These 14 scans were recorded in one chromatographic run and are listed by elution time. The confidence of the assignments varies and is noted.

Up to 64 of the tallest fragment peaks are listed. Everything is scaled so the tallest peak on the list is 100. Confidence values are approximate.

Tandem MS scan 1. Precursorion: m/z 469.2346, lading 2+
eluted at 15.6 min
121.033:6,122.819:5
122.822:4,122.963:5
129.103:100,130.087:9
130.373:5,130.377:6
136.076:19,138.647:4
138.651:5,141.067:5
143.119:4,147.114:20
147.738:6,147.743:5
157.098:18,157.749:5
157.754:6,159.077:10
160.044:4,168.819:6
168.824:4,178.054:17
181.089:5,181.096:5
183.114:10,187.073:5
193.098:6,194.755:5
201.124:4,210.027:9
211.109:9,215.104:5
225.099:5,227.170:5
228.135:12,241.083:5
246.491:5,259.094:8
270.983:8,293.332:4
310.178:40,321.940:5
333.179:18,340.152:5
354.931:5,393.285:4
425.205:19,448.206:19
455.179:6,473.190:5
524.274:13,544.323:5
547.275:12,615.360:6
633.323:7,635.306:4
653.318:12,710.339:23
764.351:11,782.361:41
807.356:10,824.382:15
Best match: LNYVDGEK [99%]
PTMs: none | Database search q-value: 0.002 | Measured neutral mass: 936.455 Da
Fragment annotation: y1 = 147.11, y3 = 333.18, y4 = 448.21, y5 = 547.28, y6 = 710.34, y7 = 824.38, b2 = 228.14, y1-H2O = 129.10, y1-NH3 = 130.09, y7-NH3 = 807.36, b2-NH3 = 211.11, immonium Y = 136.08

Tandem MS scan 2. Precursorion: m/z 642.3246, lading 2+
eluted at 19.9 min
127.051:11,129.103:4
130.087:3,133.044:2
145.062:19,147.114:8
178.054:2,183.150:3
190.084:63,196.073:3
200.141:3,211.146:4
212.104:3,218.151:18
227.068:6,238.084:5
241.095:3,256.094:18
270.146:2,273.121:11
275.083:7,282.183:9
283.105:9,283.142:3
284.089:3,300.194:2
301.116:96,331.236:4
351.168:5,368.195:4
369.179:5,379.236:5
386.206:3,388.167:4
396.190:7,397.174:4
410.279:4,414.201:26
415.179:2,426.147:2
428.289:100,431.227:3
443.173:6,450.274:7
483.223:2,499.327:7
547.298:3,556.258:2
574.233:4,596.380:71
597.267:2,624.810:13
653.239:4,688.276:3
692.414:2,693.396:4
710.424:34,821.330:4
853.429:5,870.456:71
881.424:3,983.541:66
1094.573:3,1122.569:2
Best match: [+57.0215]-DQLC[+57.0215]NPAPLAK [65%]; D[+57.0215]QLC[+57.0215]NPAPLAK [10%]
Measured neutral mass: 1282.635 Da
Fragment annotation under the best match: y1 = 147.11, y2 = 218.15, y3 = 331.24, y4 = 428.29, y5 = 499.33, y6 = 596.38, y7 = 710.42, y8 = 870.46, y9 = 983.54, b2 = 301.12, b3 = 414.20, b4 = 574.23, b5 = 688.28, y1-H2O = 129.10, y1-NH3 = 130.09, y2-H2O = 200.14, y4-H2O = 410.28, y7-NH3 = 693.40, y8-NH3 = 853.43, y10-NH3 = 1094.57, b2-H2O = 283.11, b2-NH3 = 284.09, b3-H2O = 396.19, b3-NH3 = 397.17, a1 = 145.06, a2 = 273.12, a3 = 386.21, int(PL-CO) = 183.15, int(PL) = 211.15, int(NP) = 212.10, int(C[+57.0215]N) = 275.08, int(APL) = 282.18, int(NPA) = 283.14, int(PAPL) = 379.24, int(LC[+57.0215]N) = 388.17, int(C[+57.0215]NPA) = 443.17, int(PAPLA) = 450.27, immonium C(cam) = 133.04

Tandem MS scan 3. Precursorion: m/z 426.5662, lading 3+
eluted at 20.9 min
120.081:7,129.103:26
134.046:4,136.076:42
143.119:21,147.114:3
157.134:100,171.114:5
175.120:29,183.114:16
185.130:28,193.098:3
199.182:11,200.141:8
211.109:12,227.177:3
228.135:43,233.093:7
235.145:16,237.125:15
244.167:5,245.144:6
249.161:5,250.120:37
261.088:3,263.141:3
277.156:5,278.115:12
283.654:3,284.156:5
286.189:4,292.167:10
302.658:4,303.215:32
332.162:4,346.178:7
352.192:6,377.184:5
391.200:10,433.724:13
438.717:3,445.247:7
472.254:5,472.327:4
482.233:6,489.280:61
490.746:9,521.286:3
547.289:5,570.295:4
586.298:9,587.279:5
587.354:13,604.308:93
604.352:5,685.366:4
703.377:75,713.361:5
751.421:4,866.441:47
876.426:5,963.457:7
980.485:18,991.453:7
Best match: ALLNYVDGEKR [99%]
PTMs: none | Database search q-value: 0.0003 | Measured neutral mass: 1276.677 Da
Fragment annotation: y1 = 175.12, y2 = 303.22, y4 = 489.28, y4++ = 245.14, y5 = 604.31, y5++ = 302.66, y6 = 703.38, y6++ = 352.19, y7 = 866.44, y7++ = 433.72, y8 = 980.49, y8++ = 490.75, y9++ = 547.29, b2 = 185.13, y2-NH3 = 286.19, y4-NH3 = 472.25, y5-H2O = 586.30, y5-NH3 = 587.28, y6-H2O = 685.37, y8-NH3 = 963.46, y8-NH3++ = 482.23, a2 = 157.13, int(LL-CO) = 199.18, int(LN-CO) = 200.14, int(LL) = 227.18, int(LN) = 228.14, int(YV-CO) = 235.15, int(NY-CO) = 250.12, int(YV) = 263.14, int(NY) = 278.12, int(NYV) = 377.18, int(LNY) = 391.20, immonium Y = 136.08

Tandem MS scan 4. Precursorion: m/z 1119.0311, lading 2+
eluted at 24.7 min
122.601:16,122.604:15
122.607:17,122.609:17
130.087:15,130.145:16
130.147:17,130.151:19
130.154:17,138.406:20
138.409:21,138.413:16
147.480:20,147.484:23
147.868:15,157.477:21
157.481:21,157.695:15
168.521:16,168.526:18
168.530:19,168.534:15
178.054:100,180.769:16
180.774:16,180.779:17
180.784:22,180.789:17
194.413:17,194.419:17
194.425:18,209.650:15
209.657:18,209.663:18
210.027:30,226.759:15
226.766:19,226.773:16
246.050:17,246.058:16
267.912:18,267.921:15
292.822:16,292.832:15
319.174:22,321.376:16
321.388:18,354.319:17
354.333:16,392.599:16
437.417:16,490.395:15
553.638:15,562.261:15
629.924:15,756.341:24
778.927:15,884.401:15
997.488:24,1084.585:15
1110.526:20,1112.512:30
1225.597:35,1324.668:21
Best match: VAGYSNSSFVIDLQH[+57.0215]QDGSR [40%]
Measured neutral mass: 2236.048 Da
Fragment annotation: y3 = 319.17, y5 = 562.26, y6 = 756.34, y7 = 884.40, y8 = 997.49, y9 = 1112.51, y10 = 1225.60, y11 = 1324.67, p-NH3++ = 1110.53

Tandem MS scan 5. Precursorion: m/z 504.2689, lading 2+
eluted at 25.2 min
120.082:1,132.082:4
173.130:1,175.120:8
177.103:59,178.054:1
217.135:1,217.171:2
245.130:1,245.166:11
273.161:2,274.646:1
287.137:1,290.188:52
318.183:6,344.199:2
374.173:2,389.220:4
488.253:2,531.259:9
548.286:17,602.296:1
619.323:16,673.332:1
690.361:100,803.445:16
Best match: [+57.0215]-FIAAPFER [85%]
PTMs: carbamidomethylation on the N-terminus | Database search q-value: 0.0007 | Measured neutral mass: 1006.523 Da
Fragment annotation: y1 = 175.12, y4 = 548.29, y4++ = 274.65, y5 = 619.32, y6 = 690.36, y7 = 803.45, b2 = 318.18, b3 = 389.22, y2-NH3 = 287.14, y4-NH3 = 531.26, y5-NH3 = 602.30, y6-NH3 = 673.33, a1 = 177.10, a2 = 290.19, int(PF-CO) = 217.14, int(PF) = 245.13, int(PFE) = 374.17, immonium F = 120.08

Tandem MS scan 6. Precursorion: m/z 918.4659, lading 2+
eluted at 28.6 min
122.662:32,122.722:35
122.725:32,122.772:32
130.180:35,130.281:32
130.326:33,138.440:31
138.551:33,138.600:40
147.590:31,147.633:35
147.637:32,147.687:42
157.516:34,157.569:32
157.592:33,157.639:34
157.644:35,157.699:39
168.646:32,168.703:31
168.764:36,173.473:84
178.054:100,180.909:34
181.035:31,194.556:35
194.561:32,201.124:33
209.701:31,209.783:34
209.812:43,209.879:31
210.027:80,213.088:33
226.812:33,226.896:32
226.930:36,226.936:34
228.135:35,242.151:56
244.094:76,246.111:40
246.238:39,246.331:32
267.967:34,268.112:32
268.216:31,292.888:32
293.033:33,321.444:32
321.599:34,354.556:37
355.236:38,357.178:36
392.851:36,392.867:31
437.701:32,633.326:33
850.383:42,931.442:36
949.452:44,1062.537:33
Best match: VTSTTDSTGVILQLNETG [50%]
Measured neutral mass: 1834.917 Da
Fragment annotation: b2 = 201.12, b9 = 850.38, b10 = 949.45, b11 = 1062.54, b10-H2O = 931.44

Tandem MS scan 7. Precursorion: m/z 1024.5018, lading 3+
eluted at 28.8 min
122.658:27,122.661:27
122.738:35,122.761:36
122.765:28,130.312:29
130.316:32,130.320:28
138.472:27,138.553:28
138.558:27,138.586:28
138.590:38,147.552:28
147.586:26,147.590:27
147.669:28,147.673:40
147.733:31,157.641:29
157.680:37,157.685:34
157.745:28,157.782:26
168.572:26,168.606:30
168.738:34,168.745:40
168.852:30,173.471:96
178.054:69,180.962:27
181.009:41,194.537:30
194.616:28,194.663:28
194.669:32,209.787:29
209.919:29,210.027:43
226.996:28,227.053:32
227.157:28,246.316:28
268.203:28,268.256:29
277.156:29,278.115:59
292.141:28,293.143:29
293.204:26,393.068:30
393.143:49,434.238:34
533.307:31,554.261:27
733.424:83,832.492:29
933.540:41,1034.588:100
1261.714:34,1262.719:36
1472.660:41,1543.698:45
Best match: IYYNDSPSASNENNLQNLTTVSIVTSAR [90%]
PTMs: none | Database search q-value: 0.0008 | Measured neutral mass: 3070.484 Da
Fragment annotation: y4 = 434.24, y5 = 533.31, y7 = 733.42, y8 = 832.49, y9 = 933.54, y10 = 1034.59, y12 = 1261.71, b2 = 277.16, b4 = 554.26, y12 isotope = 1262.72

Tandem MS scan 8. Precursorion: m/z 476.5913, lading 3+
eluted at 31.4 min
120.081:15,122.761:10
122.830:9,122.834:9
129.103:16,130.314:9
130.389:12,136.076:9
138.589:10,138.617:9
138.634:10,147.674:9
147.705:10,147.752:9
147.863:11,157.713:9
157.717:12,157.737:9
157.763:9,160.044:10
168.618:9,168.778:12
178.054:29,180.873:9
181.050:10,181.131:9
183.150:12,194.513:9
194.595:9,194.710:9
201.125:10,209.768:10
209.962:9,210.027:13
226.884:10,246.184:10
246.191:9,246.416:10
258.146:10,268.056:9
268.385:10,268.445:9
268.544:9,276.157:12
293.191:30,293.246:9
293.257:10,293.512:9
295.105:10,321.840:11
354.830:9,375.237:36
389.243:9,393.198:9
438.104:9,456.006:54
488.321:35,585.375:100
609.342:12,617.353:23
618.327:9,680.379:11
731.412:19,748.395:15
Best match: KIFYGAMDLIEK [80%]
Measured neutral mass: 1426.752 Da
Fragment annotation: y2 = 276.16, y3 = 389.24, y5 = 617.35, y6 = 748.40, b5 = 609.34, b6 = 680.38, y1-H2O = 129.10, y2-H2O = 258.15, immonium F = 120.08, immonium Y = 136.08

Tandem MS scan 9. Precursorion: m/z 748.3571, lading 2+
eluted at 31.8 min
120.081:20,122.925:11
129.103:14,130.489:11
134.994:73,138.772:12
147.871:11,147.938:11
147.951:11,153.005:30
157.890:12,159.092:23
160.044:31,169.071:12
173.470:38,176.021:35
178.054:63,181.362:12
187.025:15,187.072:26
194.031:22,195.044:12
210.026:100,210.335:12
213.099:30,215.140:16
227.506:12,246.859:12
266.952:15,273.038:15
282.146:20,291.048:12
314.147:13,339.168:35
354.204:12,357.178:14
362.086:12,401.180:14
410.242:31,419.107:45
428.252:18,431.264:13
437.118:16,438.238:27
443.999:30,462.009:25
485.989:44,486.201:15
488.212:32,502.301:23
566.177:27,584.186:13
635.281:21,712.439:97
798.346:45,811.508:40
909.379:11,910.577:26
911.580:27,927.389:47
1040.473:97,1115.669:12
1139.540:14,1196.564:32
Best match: EGLGVLEYFSSTHG [99%]
PTMs: none | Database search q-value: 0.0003 | Measured neutral mass: 1494.700 Da
Fragment annotation: y2 = 213.10, y3 = 314.15, y4 = 401.18, y5 = 488.21, y6 = 635.28, y7 = 798.35, y8 = 927.39, y9 = 1040.47, y10 = 1139.54, y11 = 1196.56, b2 = 187.07, b4 = 357.18, y8-H2O = 909.38, b3-H2O = 282.15, b4-H2O = 339.17, b5-H2O = 438.24, immonium F = 120.08

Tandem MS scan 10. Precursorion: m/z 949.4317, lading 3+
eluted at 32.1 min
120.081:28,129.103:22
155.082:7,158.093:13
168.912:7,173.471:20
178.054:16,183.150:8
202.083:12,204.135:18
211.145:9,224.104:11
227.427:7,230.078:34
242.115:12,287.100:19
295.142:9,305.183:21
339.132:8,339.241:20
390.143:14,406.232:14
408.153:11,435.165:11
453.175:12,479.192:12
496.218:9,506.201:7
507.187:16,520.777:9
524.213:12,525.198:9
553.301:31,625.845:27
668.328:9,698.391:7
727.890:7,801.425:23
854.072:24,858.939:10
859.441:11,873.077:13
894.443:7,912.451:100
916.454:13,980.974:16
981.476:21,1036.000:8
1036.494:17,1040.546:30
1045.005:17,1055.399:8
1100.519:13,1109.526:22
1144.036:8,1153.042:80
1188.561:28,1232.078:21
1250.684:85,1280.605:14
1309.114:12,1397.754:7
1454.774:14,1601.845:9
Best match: [+57.0215]-GDGPSASEQEDDFGFPIKPFDFTTGK [65%]
Measured neutral mass: 2845.273 Da
Fragment annotation: y2 = 204.14, y3 = 305.18, y4 = 406.23, y5 = 553.30, y6 = 668.33, y8 = 912.45, y9 = 1040.55, y9++ = 520.78, y11 = 1250.68, y11++ = 625.85, y12 = 1397.75, y13 = 1454.77, y13++ = 727.89, y14 = 1601.85, y14++ = 801.43, y15++ = 858.94, y16++ = 916.45, y17++ = 980.97, y18++ = 1045.01, y19++ = 1109.53, y20++ = 1153.04, y21++ = 1188.56, y22++ = 1232.08, y23++ = 1280.61, y23+++ = 854.07, y24++ = 1309.11, y24+++ = 873.08, b2 = 230.08, b3 = 287.10, y1-H2O = 129.10, y8-H2O = 894.44, y18-H2O++ = 1036.00, y18-NH3++ = 1036.49, y19-H2O++ = 1100.52, y20-H2O++ = 1144.04, b5-H2O = 453.18, b6-H2O = 524.21, a2 = 202.08, int(GP) = 155.08, int(PI-CO) = 183.15, int(PI) = 211.15, int(GPS-H2O) = 224.10, int(GPS) = 242.12, int(PIK) = 339.24, int(PIKPFD) = 698.39, immonium F = 120.08, y15++ isotope = 859.44, y17++ isotope = 981.48

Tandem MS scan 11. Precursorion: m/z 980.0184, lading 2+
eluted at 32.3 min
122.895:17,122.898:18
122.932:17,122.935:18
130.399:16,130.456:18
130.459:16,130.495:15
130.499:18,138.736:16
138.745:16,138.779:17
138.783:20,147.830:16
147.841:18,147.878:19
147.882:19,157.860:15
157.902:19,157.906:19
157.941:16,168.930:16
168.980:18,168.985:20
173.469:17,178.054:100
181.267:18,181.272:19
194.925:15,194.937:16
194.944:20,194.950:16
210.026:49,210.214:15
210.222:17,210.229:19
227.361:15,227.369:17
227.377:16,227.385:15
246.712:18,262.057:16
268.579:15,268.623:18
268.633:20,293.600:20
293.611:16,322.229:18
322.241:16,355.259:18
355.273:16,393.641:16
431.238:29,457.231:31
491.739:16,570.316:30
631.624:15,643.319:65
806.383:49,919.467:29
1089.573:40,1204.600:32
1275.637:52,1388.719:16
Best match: IVEDLIADGLLYPDAANR isolated at M+1 [99%]
PTMs: none | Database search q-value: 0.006 | Measured neutral mass: 1958.022 Da (M+1 peak)
Fragment annotation: y4 = 431.24, y6 = 643.32, y7 = 806.38, y8 = 919.47, y10 = 1089.57, y11 = 1204.60, y12 = 1275.64, y13 = 1388.72, b4 = 457.23, b5 = 570.32

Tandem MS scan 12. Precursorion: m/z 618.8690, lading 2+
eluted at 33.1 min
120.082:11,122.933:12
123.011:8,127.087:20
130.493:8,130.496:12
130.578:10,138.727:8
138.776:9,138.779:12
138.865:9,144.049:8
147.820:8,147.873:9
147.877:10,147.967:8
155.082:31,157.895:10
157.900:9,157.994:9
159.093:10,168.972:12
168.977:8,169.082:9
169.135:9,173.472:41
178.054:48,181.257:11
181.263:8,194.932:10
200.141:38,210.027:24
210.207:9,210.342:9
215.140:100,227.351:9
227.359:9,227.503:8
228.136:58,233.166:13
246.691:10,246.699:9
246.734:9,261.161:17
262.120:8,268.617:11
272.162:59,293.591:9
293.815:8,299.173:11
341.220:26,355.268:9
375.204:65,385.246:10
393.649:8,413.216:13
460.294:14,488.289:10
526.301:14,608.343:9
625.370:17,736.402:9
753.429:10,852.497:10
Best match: NIGQIVQVIGPV [99%]
PTMs: none | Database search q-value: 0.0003 | Measured neutral mass: 1235.723 Da
Fragment annotation: y2 = 215.14, y3 = 272.16, y4 = 385.25, b2 = 228.14, b4 = 413.22, b5 = 526.30, b6 = 625.37, b7 = 753.43, b8 = 852.50, b6-NH3 = 608.34, b7-NH3 = 736.40, a2 = 200.14, int(IGQ) = 299.17, int(QIV) = 341.22

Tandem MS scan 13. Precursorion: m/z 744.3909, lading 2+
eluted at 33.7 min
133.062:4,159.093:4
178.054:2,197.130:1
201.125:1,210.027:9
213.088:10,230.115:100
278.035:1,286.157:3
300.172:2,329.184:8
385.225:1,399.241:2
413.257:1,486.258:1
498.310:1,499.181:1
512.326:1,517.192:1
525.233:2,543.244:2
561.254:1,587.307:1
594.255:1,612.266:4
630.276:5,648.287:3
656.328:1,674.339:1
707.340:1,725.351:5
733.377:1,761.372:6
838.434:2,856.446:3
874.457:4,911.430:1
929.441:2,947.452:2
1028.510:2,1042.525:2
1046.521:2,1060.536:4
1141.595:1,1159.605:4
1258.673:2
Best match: ISSTDGSLIWVVPN [99%]
PTMs: none | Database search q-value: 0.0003 | Measured neutral mass: 1486.767 Da
Fragment annotation: y1 = 133.06, y2 = 230.12, y3 = 329.18, b2 = 201.13, b6 = 561.25, b7 = 648.29, b8 = 761.37, b9 = 874.46, b10 = 1060.54, b11 = 1159.61, b12 = 1258.67, y2-NH3 = 213.09, b6-H2O = 543.24, b7-H2O = 630.28, b9-H2O = 856.45, b10-H2O = 1042.53, b11-H2O = 1141.60, a8 = 733.38, int(VP) = 197.13, int(WV) = 286.16, int(IW) = 300.17, int(WVV) = 385.23, int(IWV) = 399.24, int(LIW) = 413.26, int(IWVV) = 498.31, int(LIWV) = 512.33, immonium W = 159.09

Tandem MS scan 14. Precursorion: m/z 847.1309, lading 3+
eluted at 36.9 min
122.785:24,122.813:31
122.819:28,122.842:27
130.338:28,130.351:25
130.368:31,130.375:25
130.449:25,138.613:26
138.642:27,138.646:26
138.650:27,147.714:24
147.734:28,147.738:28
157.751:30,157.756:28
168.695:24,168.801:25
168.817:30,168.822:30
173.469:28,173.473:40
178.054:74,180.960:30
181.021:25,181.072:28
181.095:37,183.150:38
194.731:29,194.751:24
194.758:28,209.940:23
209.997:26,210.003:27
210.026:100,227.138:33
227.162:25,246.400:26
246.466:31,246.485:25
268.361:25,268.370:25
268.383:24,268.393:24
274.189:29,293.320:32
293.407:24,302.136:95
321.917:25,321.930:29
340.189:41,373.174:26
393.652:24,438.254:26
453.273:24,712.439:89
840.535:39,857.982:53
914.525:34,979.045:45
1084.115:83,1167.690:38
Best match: SDVAPIELFETAVNNVKPLVEVR [90%]
PTMs: none | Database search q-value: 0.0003 | Measured neutral mass: 2538.371 Da
Fragment annotation: y2 = 274.19, y6 = 712.44, y7 = 840.54, y10 = 1167.69, y15++ = 857.98, y16++ = 914.53, y17++ = 979.05, y19++ = 1084.12, b3 = 302.14, b4 = 373.17, int(PIE) = 340.19, int(PIEL) = 453.27

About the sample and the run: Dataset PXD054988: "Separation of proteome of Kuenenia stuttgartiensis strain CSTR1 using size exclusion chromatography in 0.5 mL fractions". Sample source (organism): Candidatus Kuenenia stuttgartensis. Conditions of this sample: run type: fraction series; strain: CSTR1; material: cell extract; extract: size exclusion fraction F4 (0.5 mL); fraction: F4. Digested with trypsin. The peptide ions were fragmented by HCD; the mass spectrometer was Orbitrap Fusion.